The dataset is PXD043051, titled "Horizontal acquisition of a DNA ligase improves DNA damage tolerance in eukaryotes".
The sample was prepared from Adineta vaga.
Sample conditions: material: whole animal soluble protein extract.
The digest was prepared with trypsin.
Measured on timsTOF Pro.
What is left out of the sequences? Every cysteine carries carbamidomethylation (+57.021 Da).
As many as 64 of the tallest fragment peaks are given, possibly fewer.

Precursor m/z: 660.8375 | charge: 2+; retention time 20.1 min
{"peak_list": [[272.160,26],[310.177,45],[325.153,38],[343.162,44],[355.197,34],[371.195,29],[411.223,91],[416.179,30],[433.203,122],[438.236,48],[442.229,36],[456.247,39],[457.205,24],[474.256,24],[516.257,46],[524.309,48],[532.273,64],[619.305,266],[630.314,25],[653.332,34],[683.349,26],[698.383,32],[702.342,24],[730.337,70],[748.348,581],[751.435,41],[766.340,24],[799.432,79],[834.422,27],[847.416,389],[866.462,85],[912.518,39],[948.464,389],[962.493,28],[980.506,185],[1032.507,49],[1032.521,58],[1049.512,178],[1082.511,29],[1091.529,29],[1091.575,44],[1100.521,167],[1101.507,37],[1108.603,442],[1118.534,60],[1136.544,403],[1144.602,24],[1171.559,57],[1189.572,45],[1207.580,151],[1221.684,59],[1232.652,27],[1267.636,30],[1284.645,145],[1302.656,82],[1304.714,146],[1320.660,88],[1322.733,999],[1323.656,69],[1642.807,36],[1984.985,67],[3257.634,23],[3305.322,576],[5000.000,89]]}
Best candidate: IASTTVESVNDGK
Estimated confidence: very high, 99%
Precursor mass error: +2.7 ppm | Bonds covered: 9 of 12 | Order not shown by the fragments: N10-K13
Peak annotations:
- y4, 433.203
- y5 +V, 532.273
- y6 +S, 619.305
- y7 +E, 748.348
- y8 +V, 847.416
- y9 +T, 948.464
- y10 +T, 1049.512
- y11 +S, 1136.544
- y12 +A, 1207.580
- b3 +IAS, 272.160
- b5 +TT, 474.256
- y4-NH3, 416.179
- y7-H2O, 730.337
- y10-H2O²⁺, 516.257
- y11-H2O, 1118.534
- y12-H2O, 1189.572
- b4-H2O, 355.197
- b5-H2O, 456.247
- b11-NH3, 1100.521
- prec, 1320.660